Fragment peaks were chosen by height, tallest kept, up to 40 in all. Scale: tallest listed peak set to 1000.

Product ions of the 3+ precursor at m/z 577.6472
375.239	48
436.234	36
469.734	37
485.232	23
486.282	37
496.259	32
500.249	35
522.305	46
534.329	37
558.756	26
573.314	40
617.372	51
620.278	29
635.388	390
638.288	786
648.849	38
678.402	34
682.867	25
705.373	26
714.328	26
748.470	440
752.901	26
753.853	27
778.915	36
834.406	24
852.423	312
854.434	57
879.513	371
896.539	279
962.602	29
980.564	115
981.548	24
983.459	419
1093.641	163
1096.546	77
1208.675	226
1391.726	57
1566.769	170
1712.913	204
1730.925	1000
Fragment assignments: y3 = 436.23; y5 = 638.29; y6 = 852.42; y7 = 983.46; y8 = 1096.55; b5 = 522.31; b6 = 635.39; b7 = 748.47; b8 = 879.51; b9 = 1093.64; b10 = 1208.68; b12++ = 705.37; b13++ = 778.92; y5-H2O = 620.28; y6-H2O = 834.41; b6-H2O = 617.37; b12-H2O = 1391.73; prec = 1730.93
Top candidate: LLHGTLIMK(hib)DSNFR
Probability: 0.90
Mods: hydroxyisobutyrylation on K9
Error: +0.7 ppm
Bond coverage: 9 of 13
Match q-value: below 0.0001
Precursor neutral mass: 1729.920 Da
Stretches of unproven order: L1-T5

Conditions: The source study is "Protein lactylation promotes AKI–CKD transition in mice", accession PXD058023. Sample organism: Mus musculus. Sample details: material: kidney. Peptides were produced with trypsin as the protease. Data were collected on timsTOF Pro. These are deconvoluted peaks, so an ion of higher charge, the precursor included, can appear at its 1+ m/z.